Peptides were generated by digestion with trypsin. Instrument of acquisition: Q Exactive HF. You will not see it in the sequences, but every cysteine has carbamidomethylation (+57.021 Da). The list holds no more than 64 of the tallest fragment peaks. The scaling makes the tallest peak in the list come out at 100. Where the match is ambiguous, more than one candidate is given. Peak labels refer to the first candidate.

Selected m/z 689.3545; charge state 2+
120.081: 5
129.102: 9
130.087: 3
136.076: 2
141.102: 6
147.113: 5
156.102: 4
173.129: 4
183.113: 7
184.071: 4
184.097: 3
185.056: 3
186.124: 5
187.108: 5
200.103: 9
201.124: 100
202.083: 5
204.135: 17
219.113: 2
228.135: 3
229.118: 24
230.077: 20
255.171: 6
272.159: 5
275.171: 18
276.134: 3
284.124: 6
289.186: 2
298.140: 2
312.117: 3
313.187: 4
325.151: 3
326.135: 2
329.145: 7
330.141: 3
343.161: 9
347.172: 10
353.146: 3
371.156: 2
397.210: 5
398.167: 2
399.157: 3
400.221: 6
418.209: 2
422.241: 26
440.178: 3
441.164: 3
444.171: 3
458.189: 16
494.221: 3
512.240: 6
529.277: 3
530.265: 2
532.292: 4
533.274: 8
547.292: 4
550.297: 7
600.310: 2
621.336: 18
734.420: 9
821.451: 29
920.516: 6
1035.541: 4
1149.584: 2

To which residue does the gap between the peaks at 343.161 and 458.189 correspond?
The two peaks differ by 115.028; this matches aspartate (D), residue mass 115.027.

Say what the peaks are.
147.113	y1 +K
204.135	y2 +G
275.171	y3 +A
422.241	y4 +F
550.297	y5 +Q
621.336	y6 +A
734.420	y7 +L
821.451	y8 +S
920.516	y9 +V
1035.541	y10 +D
1149.584	y11 +N
229.118	b2 +DL
343.161	b3 +N
458.189	b4 +D
129.102	y1-H2O
130.087	y1-NH3
186.124	y2-H2O
187.108	y2-NH3
533.274	y5-NH3
325.151	b3-H2O
326.135	b3-NH3
440.178	b4-H2O
441.164	b4-NH3
201.124	a2
200.103	int. AQ
202.083	int. ND-CO
219.113	int. FA
228.135	int. LN
230.077	int. ND
272.159	int. SLA
276.134	int. QF
313.187	int. LAQ
329.145	int. NDV
347.172	int. AQF
400.221	int. SLAQ
418.209	int. AQFA
120.081	imm F

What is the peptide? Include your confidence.
DLNDVSLAQFAGK
Match probability: 99%

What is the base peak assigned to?
Ion: a2. m/z: 201.124. Corresponds to the first 2 residues (DL), charge 1+, minus CO.

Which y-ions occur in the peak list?
y1, y2, y3, y4, y5, y6, y7, y8, y9, y10 and y11.

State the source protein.
Thiol peroxidase (tpx, B4EWJ8, Proteus mirabilis), residues 34 to 46.

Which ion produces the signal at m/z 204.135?
You are looking at y2 at m/z 204.135, which corresponds to the last 2 residues (GK), charge 1+.